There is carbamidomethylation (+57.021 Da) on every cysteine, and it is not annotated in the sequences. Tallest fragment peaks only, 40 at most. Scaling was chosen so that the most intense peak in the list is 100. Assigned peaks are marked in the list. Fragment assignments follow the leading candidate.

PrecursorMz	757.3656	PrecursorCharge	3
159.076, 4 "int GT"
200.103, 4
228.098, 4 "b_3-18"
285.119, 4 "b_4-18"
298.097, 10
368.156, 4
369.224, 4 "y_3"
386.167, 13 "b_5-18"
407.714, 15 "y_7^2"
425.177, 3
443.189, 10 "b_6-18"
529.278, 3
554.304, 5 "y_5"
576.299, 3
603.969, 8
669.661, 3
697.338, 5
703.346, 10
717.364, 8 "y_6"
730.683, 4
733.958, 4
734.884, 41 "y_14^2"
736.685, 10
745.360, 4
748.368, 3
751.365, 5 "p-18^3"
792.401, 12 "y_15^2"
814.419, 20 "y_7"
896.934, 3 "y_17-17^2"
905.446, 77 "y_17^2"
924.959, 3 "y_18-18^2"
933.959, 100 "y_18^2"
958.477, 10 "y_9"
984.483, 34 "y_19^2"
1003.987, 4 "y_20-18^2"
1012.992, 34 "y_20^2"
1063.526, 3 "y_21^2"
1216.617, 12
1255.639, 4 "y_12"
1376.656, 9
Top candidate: SGTGTGPEDGRPSLGSPYGQPPR
Est. probability: 99%
Also possible: -
Modified residues: none | Chemical formula: C95H148N30O35 | Monoisotopic mass: 2269.0723 Da | Precursor error: +1.2 ppm | Neutral mass: 2269.075 Da

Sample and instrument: Taxonomy: Homo sapiens. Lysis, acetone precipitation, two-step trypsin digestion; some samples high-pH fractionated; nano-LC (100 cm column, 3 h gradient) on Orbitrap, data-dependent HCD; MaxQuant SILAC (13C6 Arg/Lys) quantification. Sample details: strain: HCA2-hTert; material: primary fibroblasts; genotype: ATG7 knockout; treatment: heavy SILAC labeling (13C6 Arg, 13C6 Lys); time: 6 days of labeling; medium: SILAC MEM with 15% dialyzed FBS; setting: confluent quiescent culture. Fragmentation mode: HCD.